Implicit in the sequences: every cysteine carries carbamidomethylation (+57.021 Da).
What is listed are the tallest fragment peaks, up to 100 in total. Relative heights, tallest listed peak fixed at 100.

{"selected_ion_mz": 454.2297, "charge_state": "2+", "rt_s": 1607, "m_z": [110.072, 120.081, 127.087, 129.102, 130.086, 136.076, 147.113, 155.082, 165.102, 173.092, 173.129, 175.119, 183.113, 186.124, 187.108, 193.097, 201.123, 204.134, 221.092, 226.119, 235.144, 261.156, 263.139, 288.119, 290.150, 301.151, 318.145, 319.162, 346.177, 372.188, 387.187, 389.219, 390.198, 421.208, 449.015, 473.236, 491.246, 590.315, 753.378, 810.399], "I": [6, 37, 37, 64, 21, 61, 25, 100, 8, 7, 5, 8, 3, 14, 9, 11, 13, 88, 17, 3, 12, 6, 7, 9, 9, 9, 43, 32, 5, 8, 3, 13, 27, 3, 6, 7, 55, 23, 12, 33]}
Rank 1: PGYVTADGK
Assignment confidence: almost certain
Other candidates: n/a
Mods: none
Calculated mass: 906.4447 Da
Matched intensity: 89%
Bonds covered: 8 of 8
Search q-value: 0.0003
Precursor neutral mass: 906.445 Da
Order not fixed by the main ion series: none
Annotated peaks: 147.113 = y1, 204.134 = y2, 319.162 = y3, 390.198 = y4, 491.246 = y5, 590.315 = y6, 753.378 = y7, 810.399 = y8, 155.082 = b2, 318.145 = b3, 129.102 = y1-H2O, 130.086 = y1-NH3, 186.124 = y2-H2O, 187.108 = y2-NH3, 301.151 = y3-H2O, 372.188 = y4-H2O, 473.236 = y5-H2O, 127.087 = a2, 290.150 = a3, 173.092 = int TA, 173.129 = int VT-CO, 183.113 = int VT-H2O, 193.097 = int GY-CO, 201.123 = int VT, 221.092 = int GY, 235.144 = int YV-CO, 263.139 = int YV, 288.119 = int TAD, 387.187 = int VTAD, 421.208 = int GYVT, 136.076 = imm(Y)

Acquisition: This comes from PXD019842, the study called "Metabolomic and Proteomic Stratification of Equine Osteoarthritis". Species: Equus caballus. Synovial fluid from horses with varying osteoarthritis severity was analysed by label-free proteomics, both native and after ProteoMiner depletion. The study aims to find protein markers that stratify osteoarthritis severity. Conditions of this sample: material: synovial fluid; extract: ProteoMiner depleted. The sample was digested using trypsin. MS instrument: Q Exactive.